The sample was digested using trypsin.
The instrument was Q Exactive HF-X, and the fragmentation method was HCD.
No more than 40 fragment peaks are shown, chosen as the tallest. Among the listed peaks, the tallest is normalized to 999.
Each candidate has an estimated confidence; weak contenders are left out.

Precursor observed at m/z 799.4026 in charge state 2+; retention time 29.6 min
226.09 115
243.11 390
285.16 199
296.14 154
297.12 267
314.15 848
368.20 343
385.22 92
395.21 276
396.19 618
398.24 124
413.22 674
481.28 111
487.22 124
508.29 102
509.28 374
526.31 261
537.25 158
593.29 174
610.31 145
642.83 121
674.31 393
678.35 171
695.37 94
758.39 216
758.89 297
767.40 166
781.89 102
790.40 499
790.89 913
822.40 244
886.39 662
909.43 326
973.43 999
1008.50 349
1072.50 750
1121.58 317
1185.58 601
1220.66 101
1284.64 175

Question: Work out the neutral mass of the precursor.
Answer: (m/z − 1.00728) × 2 = 1596.791 Da.

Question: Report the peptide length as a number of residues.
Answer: Number of residues: 15.

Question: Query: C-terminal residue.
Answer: R = arginine.

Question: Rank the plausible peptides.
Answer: QNAVIVSPDHGGM[Oxidation]TR
Probability correct: 99%

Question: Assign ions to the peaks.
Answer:
537.25 → y5
674.31 → y6
886.39 → y8
973.43 → y9
487.22 → y9++
1072.50 → y10
1185.58 → y11
593.29 → y11++
1284.64 → y12
642.83 → y12++
678.35 → y13++
243.11 → b2
314.15 → b3
413.22 → b4
526.31 → b5
610.31 → y6-CH4SO
822.40 → y8-CH4SO
909.43 → y9-CH4SO
1008.50 → y10-CH4SO
1121.58 → y11-CH4SO
1220.66 → y12-CH4SO
226.09 → b2-NH3
296.14 → b3-H2O
297.12 → b3-NH3
395.21 → b4-H2O
396.19 → b4-NH3
508.29 → b5-H2O
509.28 → b5-NH3
385.22 → a4
767.40 → prec-CH4SO++
790.40 → prec-H2O++
790.89 → prec-NH3++
285.16 → internal NAV
398.24 → internal NAVI

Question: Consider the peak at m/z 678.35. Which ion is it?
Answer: m/z 678.35 is assigned as y13++, that is, the last 13 residues (AVIVSPDHGGMTR), charge 2+.

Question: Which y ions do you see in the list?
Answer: y5, y6, y8, y9, y10, y11, y12 and y13.